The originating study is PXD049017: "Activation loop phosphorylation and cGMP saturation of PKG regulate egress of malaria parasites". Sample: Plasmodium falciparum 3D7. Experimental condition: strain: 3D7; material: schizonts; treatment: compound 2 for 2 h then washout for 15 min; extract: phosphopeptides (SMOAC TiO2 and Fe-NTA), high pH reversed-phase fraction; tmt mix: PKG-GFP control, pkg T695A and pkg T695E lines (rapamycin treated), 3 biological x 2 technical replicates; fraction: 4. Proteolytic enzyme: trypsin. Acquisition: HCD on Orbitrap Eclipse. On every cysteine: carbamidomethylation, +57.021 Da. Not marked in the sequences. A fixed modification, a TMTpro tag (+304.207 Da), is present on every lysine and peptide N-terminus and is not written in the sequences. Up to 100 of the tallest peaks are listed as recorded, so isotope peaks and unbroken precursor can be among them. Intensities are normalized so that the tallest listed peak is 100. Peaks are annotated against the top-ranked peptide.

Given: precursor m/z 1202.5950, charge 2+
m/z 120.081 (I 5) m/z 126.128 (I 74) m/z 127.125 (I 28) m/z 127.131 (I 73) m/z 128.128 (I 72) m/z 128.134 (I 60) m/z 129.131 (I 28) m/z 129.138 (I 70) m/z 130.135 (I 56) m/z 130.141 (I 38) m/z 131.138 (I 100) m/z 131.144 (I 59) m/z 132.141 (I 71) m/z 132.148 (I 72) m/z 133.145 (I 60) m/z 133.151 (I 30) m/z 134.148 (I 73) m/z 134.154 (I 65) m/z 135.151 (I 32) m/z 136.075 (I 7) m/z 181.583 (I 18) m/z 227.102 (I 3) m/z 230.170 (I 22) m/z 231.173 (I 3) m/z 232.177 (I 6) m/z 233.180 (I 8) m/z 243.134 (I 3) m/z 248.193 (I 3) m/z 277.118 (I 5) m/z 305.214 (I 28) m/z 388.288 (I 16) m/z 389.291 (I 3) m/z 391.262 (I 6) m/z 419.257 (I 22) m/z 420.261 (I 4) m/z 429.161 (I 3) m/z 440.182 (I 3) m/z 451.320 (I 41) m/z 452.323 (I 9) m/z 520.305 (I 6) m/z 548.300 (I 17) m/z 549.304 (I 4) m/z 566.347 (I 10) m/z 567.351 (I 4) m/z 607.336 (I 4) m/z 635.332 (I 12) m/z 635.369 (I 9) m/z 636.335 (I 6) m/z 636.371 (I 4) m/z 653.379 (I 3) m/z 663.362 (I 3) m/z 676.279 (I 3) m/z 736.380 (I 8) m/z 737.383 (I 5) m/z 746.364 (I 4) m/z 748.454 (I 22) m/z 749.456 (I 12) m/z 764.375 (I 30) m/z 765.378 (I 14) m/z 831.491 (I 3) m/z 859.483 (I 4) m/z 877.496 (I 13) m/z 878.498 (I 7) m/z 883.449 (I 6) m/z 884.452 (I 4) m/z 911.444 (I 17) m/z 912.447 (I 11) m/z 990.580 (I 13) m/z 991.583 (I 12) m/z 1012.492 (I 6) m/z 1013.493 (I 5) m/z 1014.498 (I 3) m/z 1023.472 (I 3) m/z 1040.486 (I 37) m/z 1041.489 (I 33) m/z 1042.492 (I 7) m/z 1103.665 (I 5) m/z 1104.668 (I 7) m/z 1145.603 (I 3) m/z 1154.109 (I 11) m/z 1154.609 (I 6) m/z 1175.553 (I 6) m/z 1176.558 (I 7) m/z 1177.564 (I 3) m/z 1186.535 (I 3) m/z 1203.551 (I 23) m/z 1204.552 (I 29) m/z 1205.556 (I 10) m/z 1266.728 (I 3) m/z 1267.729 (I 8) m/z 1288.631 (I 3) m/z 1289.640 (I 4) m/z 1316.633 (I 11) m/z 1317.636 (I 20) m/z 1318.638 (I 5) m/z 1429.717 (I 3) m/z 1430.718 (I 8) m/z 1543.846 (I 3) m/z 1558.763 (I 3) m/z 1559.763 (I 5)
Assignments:
451.320 y1 +K
566.347 y2 +D
419.257 b1 +N
548.300 b2 +E
635.332 b3 +S
764.375 b4 +E
911.444 b5 +F
1040.486 b6 +E
1316.633 b8 +YL
1429.717 b9 +L
1558.763 b10 +E
635.369 y3-H3PO4
748.454 y4-H3PO4
877.496 y5-H3PO4
990.580 y6-H3PO4
1103.665 y7-H3PO4
1266.728 y8-H3PO4
746.364 b4-H2O
391.262 a1
520.305 a2
607.336 a3
736.380 a4
883.449 a5
1012.492 a6
1288.631 a8
243.134 internal LE
277.118 internal EF
440.182 internal FEY
120.081 imm F
136.075 imm Y
305.214 whole tag
126.128 tag reporter
127.125 tag reporter
127.131 tag reporter
128.128 tag reporter
128.134 tag reporter
129.131 tag reporter
129.138 tag reporter
130.135 tag reporter
130.141 tag reporter
131.138 tag reporter
131.144 tag reporter
132.141 tag reporter
132.148 tag reporter
133.145 tag reporter
133.151 tag reporter
134.148 tag reporter
134.154 tag reporter
135.151 tag reporter
420.261 b1 isotope
452.323 y1 isotope
549.304 b2 isotope
567.351 y2 isotope
636.335 b3 isotope
636.371 y3-H3PO4 isotope
737.383 a4 isotope
749.456 y4-H3PO4 isotope
765.378 b4 isotope
878.498 y5-H3PO4 isotope
884.452 a5 isotope
912.447 b5 isotope
991.583 y6-H3PO4 isotope
1013.493 a6 isotope
1014.498 a6 2nd isotope
1041.489 b6 isotope
1042.492 b6 2nd isotope
1289.640 a8 isotope
1559.763 b10 isotope
Best candidate: NESEFEYLLELS[Phospho]DK
Conf.: near certain, 99%
Molecular formula: C92[13C]14H165N18[15N]4O38P | Error: +0.4 ppm | Share of listed intensity explained: 86% | Bonds covered: 11 of 13 | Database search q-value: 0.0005 | Protein match: AP2 domain transcription factor AP2-O, putative (PF3D7_1143100, Q8IHT5) | Observed mass: 2403.175 Da